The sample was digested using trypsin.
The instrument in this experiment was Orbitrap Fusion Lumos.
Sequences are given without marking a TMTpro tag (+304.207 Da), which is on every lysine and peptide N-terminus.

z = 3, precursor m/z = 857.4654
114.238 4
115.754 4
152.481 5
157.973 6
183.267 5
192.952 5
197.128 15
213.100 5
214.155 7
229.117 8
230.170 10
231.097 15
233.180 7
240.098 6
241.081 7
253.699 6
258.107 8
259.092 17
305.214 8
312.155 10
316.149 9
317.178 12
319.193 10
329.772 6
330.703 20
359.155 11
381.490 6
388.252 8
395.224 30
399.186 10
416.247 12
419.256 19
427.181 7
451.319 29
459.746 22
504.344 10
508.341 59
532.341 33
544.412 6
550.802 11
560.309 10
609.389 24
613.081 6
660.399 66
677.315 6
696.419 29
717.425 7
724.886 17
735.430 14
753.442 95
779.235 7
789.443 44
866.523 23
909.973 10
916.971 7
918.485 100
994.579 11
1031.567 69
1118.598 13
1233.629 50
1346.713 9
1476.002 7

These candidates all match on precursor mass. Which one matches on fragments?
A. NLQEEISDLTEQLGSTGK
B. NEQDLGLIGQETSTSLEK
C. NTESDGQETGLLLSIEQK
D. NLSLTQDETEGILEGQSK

It is A, NLQEEISDLTEQLGSTGK. Matched b and y ions stand at 16 for A, 2 for B, 2 for C and 3 for D.

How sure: almost certain
Identified fragments: 229.12 internal-DL | 231.10 internal-TE | 240.10 internal-QE-H2O | 241.08 internal-EE-H2O | 258.11 internal-QE | 259.09 internal-EE | 305.21 intact tag | 316.15 internal-ISD | 359.16 internal-TEQ | 419.26 b1 | 451.32 y1 | 504.34 a2 | 508.34 y2 | 532.34 b2 | 609.39 y3 | 660.40 b3 | 696.42 y4 | 735.43 y5-H2O | 753.44 y5 | 789.44 b4 | 866.52 y6 | 918.49 b5 | 994.58 y7 | 1031.57 b6 | 1118.60 b7 | 1233.63 b8 | 1346.71 b9